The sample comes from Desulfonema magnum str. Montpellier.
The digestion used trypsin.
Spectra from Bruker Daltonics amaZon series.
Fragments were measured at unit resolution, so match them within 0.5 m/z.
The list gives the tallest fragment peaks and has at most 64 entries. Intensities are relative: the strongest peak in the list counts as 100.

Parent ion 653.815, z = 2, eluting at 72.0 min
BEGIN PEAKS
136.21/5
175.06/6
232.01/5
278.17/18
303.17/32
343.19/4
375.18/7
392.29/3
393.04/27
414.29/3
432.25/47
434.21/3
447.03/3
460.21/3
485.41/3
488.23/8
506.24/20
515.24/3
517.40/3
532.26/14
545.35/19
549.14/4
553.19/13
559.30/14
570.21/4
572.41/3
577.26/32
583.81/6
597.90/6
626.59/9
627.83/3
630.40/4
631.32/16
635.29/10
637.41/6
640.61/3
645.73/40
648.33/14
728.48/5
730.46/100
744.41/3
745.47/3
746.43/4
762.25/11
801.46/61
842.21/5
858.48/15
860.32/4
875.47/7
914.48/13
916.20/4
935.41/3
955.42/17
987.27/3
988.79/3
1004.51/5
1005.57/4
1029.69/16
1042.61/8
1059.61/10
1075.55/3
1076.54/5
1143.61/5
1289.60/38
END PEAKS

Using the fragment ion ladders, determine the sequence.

At charge 2+, a precursor m/z of 653.815 gives a neutral mass of 1305.615 Da.

Stepping through the y ions from the C-terminus, beginning from water plus a proton (19.018):
y1 175.06: +156.04 = R
y? 303.17: +128.11 = a gap that fits K/Q, or A + G (order open)
y? 432.25: +129.08 = E
y? 545.35: +113.10 = L/I
y? 730.46: +185.11 = a gap that fits A + N, or G + K/Q (order open)
y? 801.46: +71.00 = A
y? 914.48: +113.02 = L/I
y? 1029.69: +115.21 = D
y? 1143.61: +113.92 = N
Whole peptide (MH+) minus the last y ion: 163.01 = Y

b ladder, read from the N-terminal end, beginning with a proton (1.007):
b2 278.17: +277.16 = a gap that fits N + Y (order open)
b3 393.04: +114.87 = D
b4 506.24: +113.20 = L/I
b5 577.26: +71.02 = A
b6 648.33: +71.07 = A
b7 762.25: +113.92 = N
b8 875.47: +113.22 = L/I
b9 1004.51: +129.04 = E
b10 1075.55: +71.04 = A
Going from the last b ion to the whole peptide (MH+ minus water): 213.06 = a gap that fits G + R, or N + V (order open)

From b 1075.55, y 175.06 and the neutral mass: 57.02 = G

The peptide comes out as YNDLAANIEAGR, calculated mass 1305.631 Da. The masses do not tell L from I, so that choice is not read from the ladders.

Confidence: 0.99
Marked peaks: 175.06: y1, 303.17: y3, 432.25: y4, 545.35: y5, 730.46: y7, 801.46: y8, 914.48: y9, 1029.69: y10, 515.24: y10(2+), 1143.61: y11, 572.41: y11(2+), 278.17: b2, 393.04: b3, 506.24: b4, 577.26: b5, 648.33: b6, 762.25: b7, 875.47: b8, 1004.51: b9, 1075.55: b10, 414.29: y4-H2O, 392.29: y8-H2O(2+), 375.18: b3-H2O, 488.23: b4-H2O, 559.30: b5-H2O, 630.40: b6-H2O, 631.32: b6-NH3, 744.41: b7-H2O, 858.48: b8-NH3, 645.73: parent-NH3(2+), 1005.57: b9 13C